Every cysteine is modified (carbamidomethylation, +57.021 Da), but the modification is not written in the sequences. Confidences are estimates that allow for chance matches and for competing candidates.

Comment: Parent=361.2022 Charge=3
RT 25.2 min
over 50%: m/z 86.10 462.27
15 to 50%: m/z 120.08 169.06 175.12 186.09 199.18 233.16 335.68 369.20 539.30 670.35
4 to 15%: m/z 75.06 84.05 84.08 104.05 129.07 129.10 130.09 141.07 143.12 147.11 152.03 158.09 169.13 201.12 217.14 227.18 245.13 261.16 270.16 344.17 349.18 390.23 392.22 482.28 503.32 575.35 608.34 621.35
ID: GQLIMGIGHR
ID confidence: almost certain
Intensity explained: 56%; Cleavages seen: 7 of 9; Species: Psylliodes chrysocephalus
Peak annotations:
- y1 +R, 175.12
- y3 +GH, 369.20
- y4 +I, 482.28
- y5 +G, 539.30
- y5++, 270.16
- y6 +M, 670.35
- y6++, 335.68
- y7++ +I, 392.22
- b2 +GQ, 186.09
- b2-NH3, 169.06
- a2, 158.09
- int. LI-CO, 199.18
- int. LI, 227.18
- imm Q-NH3, 84.05
- imm L/I, 86.10
- imm M, 104.05

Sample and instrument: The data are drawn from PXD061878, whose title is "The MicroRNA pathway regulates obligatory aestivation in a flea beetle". The sample analysed here came from Psylliodes chrysocephalus. Experimental condition: material: whole body, adult females (pool of 4). Digestion enzyme: trypsin. Spectra were acquired by HCD fragmentation; the instrument was Q Exactive.